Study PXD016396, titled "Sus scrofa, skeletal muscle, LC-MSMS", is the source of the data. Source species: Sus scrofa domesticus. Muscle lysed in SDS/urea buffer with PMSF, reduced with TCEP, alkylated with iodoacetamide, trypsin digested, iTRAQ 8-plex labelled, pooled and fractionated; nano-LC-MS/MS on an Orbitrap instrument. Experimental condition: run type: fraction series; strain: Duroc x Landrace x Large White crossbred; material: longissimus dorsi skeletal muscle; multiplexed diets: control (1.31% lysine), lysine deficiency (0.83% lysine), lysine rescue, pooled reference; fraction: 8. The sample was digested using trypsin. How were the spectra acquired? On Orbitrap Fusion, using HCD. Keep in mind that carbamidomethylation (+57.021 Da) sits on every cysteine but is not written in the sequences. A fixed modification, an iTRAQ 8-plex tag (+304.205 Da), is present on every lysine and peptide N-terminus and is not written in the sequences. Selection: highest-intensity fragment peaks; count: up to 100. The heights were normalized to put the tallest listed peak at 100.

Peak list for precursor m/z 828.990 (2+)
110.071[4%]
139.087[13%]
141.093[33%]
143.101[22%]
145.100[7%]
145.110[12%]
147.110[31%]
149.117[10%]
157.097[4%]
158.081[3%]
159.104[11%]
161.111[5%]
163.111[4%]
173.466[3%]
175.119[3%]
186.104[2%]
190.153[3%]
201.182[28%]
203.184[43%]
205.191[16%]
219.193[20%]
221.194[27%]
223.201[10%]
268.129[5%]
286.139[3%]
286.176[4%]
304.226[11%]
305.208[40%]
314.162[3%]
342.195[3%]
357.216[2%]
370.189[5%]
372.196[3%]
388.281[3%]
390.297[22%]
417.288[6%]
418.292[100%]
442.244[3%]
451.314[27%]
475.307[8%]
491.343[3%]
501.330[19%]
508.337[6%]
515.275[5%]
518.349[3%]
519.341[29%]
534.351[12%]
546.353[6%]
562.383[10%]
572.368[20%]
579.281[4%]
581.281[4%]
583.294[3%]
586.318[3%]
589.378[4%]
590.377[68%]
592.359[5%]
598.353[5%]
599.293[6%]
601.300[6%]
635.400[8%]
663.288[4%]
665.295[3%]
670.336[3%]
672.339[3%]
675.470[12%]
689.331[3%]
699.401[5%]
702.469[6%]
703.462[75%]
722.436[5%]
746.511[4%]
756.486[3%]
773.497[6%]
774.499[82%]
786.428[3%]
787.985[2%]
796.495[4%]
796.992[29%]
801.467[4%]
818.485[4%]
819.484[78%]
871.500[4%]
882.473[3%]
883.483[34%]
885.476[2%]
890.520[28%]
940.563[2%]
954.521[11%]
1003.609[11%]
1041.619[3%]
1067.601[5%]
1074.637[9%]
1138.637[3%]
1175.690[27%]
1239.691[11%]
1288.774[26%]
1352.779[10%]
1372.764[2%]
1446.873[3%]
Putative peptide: ITALAPSTM(ox)K, 65%; alternatively LTALAPSTM(ox)K, 35%
I/L variants: identical fragment masses.
Interpreted peaks (top candidate): internal PST-H2O (268.129); internal PST (286.139); internal TAL (286.176); a1 (390.297); b1 (418.292); y5++ (442.244); y1 (451.314); a2 (491.343); b2-H2O (501.330); b2 (519.341); y2-CH4SO (534.351); a3 (562.383); b3-H2O (572.368); b3 (590.377); y2 (598.353); y3-CH4SO (635.400); a4 (675.470); y3 (699.401); b4 (703.462); y4-CH4SO (722.436); b5-H2O (756.486); b5 (774.499); y4 (786.428); prec-CH4SO++ (796.992); y5-CH4SO (819.484); y5 (883.483); y6-CH4SO (890.520); b7-H2O (940.563); y6 (954.521); y7-CH4SO (1003.609); b8-H2O (1041.619); y7 (1067.601); y8-CH4SO (1074.637); y8 (1138.637); y9-CH4SO (1175.690); y9 (1239.691)